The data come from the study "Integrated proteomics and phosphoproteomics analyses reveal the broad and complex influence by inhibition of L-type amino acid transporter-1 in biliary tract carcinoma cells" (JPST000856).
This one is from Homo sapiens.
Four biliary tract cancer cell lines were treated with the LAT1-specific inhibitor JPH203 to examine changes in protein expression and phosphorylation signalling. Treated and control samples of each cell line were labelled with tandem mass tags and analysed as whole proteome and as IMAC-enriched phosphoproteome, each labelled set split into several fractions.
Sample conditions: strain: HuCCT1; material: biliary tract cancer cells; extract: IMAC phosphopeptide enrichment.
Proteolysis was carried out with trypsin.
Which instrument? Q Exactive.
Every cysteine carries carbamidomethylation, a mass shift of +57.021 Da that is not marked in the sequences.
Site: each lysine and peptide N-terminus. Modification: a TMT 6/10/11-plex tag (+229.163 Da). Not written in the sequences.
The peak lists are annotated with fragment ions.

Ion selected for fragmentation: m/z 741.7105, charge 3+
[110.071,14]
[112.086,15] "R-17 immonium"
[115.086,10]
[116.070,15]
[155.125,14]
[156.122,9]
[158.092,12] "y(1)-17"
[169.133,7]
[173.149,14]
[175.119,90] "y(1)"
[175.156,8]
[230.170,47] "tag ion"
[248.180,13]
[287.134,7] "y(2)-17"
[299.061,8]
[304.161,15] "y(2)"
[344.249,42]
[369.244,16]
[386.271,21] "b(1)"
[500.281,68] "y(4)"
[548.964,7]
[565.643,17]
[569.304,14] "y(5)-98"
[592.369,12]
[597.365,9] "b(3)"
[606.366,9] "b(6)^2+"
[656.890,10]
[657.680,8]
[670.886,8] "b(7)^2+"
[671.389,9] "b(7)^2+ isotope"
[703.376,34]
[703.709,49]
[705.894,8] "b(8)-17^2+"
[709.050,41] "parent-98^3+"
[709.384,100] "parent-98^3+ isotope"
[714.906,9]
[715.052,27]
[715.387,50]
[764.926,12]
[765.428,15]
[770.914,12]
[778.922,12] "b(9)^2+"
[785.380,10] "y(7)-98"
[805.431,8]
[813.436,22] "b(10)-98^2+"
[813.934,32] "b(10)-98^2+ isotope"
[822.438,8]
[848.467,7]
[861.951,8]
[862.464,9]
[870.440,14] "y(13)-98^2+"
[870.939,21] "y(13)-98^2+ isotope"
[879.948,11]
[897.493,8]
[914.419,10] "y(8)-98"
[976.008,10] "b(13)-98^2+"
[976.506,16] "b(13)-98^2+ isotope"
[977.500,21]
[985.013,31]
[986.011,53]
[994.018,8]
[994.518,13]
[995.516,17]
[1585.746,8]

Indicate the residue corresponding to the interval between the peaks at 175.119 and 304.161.
The distance between the peaks is 129.042, which fits the residue mass of glutamate (E), 129.043.

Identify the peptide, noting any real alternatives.
1. RPNKQEESES[Phospho]PVER (confidence 0.99)

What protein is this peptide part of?
SRSF protein kinase 1 (SRPK1, Q96SB4), residues 302 to 315.

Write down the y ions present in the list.
y1, y2 and y4.